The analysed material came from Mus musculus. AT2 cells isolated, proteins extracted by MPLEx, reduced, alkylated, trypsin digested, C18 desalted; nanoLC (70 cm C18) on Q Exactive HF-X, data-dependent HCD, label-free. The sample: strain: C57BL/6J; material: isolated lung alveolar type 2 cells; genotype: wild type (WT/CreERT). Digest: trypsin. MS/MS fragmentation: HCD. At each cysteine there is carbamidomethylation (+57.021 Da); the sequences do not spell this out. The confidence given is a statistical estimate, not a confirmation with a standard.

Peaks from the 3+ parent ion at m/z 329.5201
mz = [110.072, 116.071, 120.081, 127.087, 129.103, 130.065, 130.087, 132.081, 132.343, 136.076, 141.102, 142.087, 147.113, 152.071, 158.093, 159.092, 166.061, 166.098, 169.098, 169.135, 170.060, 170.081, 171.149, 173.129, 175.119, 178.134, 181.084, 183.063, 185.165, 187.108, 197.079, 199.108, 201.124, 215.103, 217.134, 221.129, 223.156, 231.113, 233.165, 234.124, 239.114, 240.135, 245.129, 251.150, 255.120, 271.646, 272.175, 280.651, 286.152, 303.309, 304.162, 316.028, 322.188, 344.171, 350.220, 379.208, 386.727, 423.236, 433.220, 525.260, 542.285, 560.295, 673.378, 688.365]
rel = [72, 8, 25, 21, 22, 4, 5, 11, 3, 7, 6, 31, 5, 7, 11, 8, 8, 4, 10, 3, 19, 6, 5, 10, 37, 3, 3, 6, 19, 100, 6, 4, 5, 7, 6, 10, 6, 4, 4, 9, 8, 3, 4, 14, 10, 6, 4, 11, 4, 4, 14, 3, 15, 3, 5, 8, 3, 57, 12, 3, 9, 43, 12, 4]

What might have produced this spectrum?
DVVLHTFR
Match confidence: 99%

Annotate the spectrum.
- 110.072: imm. H
- 120.081: imm. F
- 158.093: y1-NH3
- 175.119: y1
- 187.108: a2
- 215.103: b2
- 223.156: int LH-CO
- 239.114: int HT
- 251.150: int LH
- 271.646: y4-H2O^2
- 280.651: y4^2
- 322.188: y2
- 350.220: int VLH
- 386.727: y6^2
- 423.236: y3
- 542.285: y4-H2O
- 560.295: y4
- 673.378: y5

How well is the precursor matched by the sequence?
That is an error of +4.0 ppm, since the calculated m/z is 329.5188.

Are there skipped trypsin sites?
No missed sites.